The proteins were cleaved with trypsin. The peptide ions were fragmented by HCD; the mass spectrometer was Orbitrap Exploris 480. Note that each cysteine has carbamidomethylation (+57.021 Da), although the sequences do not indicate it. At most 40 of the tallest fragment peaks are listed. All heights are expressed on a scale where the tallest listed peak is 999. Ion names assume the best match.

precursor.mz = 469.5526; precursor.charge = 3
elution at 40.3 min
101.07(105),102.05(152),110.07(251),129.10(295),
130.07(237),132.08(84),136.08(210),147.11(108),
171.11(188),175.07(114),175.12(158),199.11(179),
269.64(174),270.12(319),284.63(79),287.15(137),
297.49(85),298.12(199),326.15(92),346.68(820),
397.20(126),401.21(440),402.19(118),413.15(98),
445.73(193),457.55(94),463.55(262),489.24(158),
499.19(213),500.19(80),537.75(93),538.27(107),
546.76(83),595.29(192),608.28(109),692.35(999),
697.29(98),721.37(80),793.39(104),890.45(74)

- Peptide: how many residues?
  It has 12 residues.

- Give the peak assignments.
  {"a1": 101.07, "Imm-E": 102.05, "Imm-H": 110.07, "internal PT-CO": 171.11, "y1": 175.12, "internal PT": 199.11, "y4++": 269.64, "a2": 287.15, "b2-NH3": 298.12, "y6++": 346.68, "y7++": 397.20, "y3": 401.21, "b3-NH3": 413.15, "y8++": 445.73, "parent-H2O+++": 463.55, "y9++": 489.24, "b4-H2O": 499.19, "y10-H2O++": 537.75, "y10++": 546.76, "y5": 595.29, "y6": 692.35, "b6-H2O": 697.29, "y7": 793.39, "y8": 890.45}

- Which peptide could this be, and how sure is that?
  QWDSPTPGHPER
Est. probability: 99%

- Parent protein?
  transketolase (DWZ32_19470, A0AB37M8F4, Bacteroides intestinalis), residues 94 to 105 (shared; other genes: 5).